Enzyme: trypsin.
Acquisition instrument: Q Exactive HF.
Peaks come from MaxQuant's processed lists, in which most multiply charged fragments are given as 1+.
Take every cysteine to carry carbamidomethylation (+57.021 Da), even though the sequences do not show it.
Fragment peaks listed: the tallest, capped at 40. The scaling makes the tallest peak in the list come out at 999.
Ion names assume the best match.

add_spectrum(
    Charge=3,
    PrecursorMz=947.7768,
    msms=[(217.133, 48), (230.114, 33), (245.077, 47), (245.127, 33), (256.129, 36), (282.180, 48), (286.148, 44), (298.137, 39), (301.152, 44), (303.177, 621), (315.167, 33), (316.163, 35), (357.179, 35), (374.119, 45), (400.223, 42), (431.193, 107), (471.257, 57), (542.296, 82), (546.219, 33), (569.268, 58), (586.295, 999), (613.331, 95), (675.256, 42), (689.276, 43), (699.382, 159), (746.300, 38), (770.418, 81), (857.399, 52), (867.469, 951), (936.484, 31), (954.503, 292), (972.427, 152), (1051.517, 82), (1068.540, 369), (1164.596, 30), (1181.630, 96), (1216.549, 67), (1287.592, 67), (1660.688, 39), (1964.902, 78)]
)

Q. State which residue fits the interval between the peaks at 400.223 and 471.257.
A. The step is 71.034; alanine (A) has residue mass 71.037 and matches it.

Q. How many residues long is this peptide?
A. Number of residues: 27.

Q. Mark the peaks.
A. 303.177 (y2) | 245.127 (y4^2+) | 586.295 (y5) | 699.382 (y6) | 770.418 (y7) | 867.469 (y8) | 954.503 (y9) | 1068.540 (y10) | 1181.630 (y11) | 301.152 (b3) | 400.223 (b4) | 471.257 (b5) | 542.296 (b6) | 613.331 (b7) | 857.399 (b9) | 972.427 (b10) | 1216.549 (b12) | 1287.592 (b13) | 1660.688 (b16) | 286.148 (y2-NH3) | 569.268 (y5-NH3) | 936.484 (y9-H2O) | 1051.517 (y10-NH3) | 1164.596 (y11-NH3) | 245.077 (ED internal) | 256.129 (SPA internal) | 282.180 (PAL internal) | 315.167 (LNS internal) | 357.179 (ELN internal) | 374.119 (DEE internal) | 431.193 (DPFA internal) | 689.276 (PFADEE internal)

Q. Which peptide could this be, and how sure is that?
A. GKDVAAAEDDPFADEELNSPALPADQR
Match confidence: firm, 99%